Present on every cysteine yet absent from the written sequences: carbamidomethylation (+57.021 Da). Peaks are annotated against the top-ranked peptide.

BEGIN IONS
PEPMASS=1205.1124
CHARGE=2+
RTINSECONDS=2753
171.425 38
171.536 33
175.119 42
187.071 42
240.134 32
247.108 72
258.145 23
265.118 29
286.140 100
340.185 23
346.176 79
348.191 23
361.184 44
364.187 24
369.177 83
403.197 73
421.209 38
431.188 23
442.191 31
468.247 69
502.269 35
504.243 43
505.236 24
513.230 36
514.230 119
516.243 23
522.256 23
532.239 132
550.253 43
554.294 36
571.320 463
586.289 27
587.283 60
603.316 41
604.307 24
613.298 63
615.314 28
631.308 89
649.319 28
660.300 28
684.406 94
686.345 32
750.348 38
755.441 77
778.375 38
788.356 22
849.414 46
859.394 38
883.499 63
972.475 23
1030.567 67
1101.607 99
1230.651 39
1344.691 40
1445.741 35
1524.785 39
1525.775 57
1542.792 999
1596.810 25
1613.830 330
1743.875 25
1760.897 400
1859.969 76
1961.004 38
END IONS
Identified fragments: 175.119 y1, 361.184 y3, 571.320 y5, 684.406 y6, 755.441 y7, 883.499 y8, 1030.567 y9, 1101.607 y10, 1230.651 y11, 1344.691 y12, 1445.741 y13, 1542.792 y14, 1613.830 y15, 1760.897 y16, 1859.969 y17, 1961.004 y18, 187.071 b2, 286.140 b3, 550.253 b5, 649.319 b6, 554.294 y5-17, 1524.785 y14-18, 1525.775 y14-17, 1596.810 y15-17, 1743.875 y16-17, 532.239 b5-18, 631.308 b6-18, 778.375 b7-18, 849.414 b8-18, 258.145 a3, 522.256 a5, 247.108 int(YT-18), 265.118 int(YT), 346.176 int(VYT-18), 348.191 int(TVF), 364.187 int(VYT), 421.209 int(GVYT), 442.191 int(PTNE), 513.230 int(PTNEA), 660.300 int(PTNEAF)
Matches:
#1 EGVYTVFAPTNEAFQALPLGER (99%)
Mods: none
Formula: C110H165N27O34
Calculated mass: 2408.2012 Da
Explained intensity: 80%
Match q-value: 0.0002
Neutral mass: 2408.210 Da
Residues the ladder does not order: E1-G2, P18-L19, G20-E21

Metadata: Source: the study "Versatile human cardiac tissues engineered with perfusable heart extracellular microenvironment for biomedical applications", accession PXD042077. organism=Sus scrofa domesticus. Sample details: material: decellularized heart extracellular matrix hydrogel. The proteins had been digested by trypsin. These are HCD spectra acquired on Q Exactive HF.